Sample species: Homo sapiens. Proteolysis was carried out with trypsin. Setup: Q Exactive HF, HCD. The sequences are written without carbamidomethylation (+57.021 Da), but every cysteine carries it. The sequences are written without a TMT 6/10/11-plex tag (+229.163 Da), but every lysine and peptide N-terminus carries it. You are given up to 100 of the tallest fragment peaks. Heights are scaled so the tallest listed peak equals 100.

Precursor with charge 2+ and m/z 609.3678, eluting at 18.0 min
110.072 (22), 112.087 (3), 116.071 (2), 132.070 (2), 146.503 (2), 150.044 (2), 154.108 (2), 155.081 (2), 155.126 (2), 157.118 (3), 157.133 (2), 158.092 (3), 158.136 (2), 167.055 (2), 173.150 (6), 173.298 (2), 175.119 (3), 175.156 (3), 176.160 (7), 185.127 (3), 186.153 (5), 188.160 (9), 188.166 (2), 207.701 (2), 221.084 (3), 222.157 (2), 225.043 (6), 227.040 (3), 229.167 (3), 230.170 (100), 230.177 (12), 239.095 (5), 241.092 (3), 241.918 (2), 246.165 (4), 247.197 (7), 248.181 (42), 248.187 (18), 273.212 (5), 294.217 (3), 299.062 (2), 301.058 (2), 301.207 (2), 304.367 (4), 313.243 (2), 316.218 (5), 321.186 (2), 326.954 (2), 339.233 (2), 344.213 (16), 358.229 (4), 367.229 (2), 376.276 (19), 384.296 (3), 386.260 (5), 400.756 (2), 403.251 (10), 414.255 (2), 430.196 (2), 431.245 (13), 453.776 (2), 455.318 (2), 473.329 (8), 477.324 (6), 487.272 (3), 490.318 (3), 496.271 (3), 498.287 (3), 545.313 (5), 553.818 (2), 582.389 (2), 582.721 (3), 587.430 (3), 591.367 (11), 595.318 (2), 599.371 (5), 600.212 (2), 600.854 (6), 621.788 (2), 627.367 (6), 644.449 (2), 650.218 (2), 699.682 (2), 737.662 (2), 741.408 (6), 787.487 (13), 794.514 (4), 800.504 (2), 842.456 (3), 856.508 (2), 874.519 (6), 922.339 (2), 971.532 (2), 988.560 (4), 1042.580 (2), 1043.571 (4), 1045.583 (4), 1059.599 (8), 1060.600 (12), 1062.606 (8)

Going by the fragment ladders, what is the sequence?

The precursor at m/z 609.3678 with charge 2+ has a neutral mass of 1216.721 Da.

y ions in order from the C-terminus, measured from water plus a proton (19.018):
y1 376.276: +357.258 = K(+229.16)
y2 477.324: +101.048 = T
y3 591.367: +114.043 = N
y5 787.487: +196.120 = perhaps P + V (order unknown)
y6 874.519: +87.032 = S
Step from the final y ion to the whole peptide (MH+): 343.21 = N with the terminal +229.16

b series from the N-terminal end, starting value H+ (1.007):
b1 344.213: +343.206 = N with the terminal +229.16
b2 431.245: +87.032 = S
b4 627.367: +196.122 = perhaps P + V (order unknown)
b5 741.408: +114.041 = N
b6 842.456: +101.048 = T
From the end of the b ladder to the whole peptide (MH+, less water): 357.26 = K(+229.16)

Putting the steps together: NS[gap 196.122]NTK. This is not a full sequence.

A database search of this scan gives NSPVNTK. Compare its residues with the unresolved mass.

PV accounts for the 196.122 gap (calc. 196.121).
Whole peptide: calculated 1216.718 Da, measured 1216.721.

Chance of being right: 95%
Labelled peaks:
230.17: whole tag
376.28: y1
344.21: b1
431.25: b2
787.49: y5
591.37: y3
403.25: a2
477.32: y2
600.85: p-NH3++
874.52: y6
741.41: b5
627.37: b4
599.37: a4
316.22: a1
842.46: b6
856.51: y6-H2O